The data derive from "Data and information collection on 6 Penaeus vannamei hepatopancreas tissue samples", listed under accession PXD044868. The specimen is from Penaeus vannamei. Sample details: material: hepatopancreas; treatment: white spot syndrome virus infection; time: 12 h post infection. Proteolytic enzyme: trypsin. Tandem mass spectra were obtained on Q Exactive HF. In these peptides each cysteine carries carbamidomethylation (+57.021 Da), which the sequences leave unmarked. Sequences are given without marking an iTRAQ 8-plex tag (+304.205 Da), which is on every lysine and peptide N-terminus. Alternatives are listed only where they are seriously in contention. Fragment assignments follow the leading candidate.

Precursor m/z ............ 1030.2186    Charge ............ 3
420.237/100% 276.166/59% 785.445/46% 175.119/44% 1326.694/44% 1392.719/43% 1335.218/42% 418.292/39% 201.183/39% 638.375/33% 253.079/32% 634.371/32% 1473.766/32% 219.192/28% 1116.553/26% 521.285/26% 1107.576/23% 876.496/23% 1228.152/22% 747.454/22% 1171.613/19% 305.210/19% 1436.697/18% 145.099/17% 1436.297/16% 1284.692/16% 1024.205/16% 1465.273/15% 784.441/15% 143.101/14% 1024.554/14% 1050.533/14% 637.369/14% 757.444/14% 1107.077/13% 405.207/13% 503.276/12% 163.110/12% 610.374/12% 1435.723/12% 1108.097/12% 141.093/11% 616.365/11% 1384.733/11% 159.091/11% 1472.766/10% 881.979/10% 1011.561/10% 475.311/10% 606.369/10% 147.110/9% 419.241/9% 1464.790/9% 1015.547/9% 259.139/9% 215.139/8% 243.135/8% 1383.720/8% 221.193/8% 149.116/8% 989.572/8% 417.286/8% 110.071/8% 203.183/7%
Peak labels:
mz,ion
420.237,b1
276.166,y2
175.119,y1
1326.694,y12
1335.218,y24++
634.371,b3
1116.553,y10
521.285,b2
1107.576,y20++ isotope
876.496,b5
1228.152,y22++
747.454,b4
1171.613,y21++
305.210,tag ion
1284.692,y23++
1024.205,precursor-H2O+++
1024.554,precursor-NH3+++
1050.533,y19++
1107.077,y20++
405.207,y3
503.276,b2-H2O
616.365,b3-H2O
159.091,imm. W
881.979,b13++
606.369,a3
1464.790,y13-H2O
259.139,y2-NH3
215.139,int(TI)
243.135,int(IE)
989.572,b6
Matches:
1. DTIIELTSVSGWRPLPPSLTSEETR (0.90)
Chemical formula: C129[13C]7H222N35[15N]O45 | Calculated monoisotopic mass: 3087.6395 Da | Precursor mass error: -1.8 ppm | Share of listed intensity explained: 54% | Bond coverage: 11 of 24